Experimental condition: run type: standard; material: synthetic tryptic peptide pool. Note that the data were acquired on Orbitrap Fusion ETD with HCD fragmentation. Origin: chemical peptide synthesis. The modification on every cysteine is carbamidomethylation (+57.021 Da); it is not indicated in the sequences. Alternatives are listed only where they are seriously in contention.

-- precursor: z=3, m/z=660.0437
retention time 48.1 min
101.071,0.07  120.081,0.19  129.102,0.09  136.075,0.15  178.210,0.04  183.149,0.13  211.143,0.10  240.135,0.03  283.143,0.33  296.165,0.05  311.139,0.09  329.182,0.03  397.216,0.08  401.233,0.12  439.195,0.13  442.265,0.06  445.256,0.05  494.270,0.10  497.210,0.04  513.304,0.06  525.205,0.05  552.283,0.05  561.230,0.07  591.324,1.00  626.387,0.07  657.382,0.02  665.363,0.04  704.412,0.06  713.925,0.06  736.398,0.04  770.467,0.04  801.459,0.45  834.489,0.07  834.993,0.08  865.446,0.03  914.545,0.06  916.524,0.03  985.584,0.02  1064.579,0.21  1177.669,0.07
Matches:
1. FYQLLAEKALPLPPHLQ - almost certain, 99%
Modifications: none
Precursor mass error: +0.3 ppm
Share of listed intensity explained: 90%
Backbone bonds with an ion: 14 of 16
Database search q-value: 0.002
Measured neutral mass: 1977.109 Da
Specificity: one end was not made by the enzyme
Order not shown by the fragments: F1-Y2, H15-L16
Ions assigned:
y3	397.216
y4	494.270
y5	591.324
y5^2	296.165
y6	704.412
y7	801.459
y7^2	401.233
y8	914.545
y9	985.584
y12^2	657.382
y13^2	713.925
y14^2	770.467
y15^2	834.489
b2	311.139
b3	439.195
b4	552.283
b5	665.363
b6	736.398
b7	865.446
b9	1064.579
b10	1177.669
b16^2	916.524
a2	283.143
int(LP-CO)	183.149
int(LP)	211.143
int(AEK)	329.182
int(LAEK)	442.265
int(LPPH)	445.256
Q immonium	101.071
F immonium	120.081
Y immonium	136.075
y15^2+i	834.993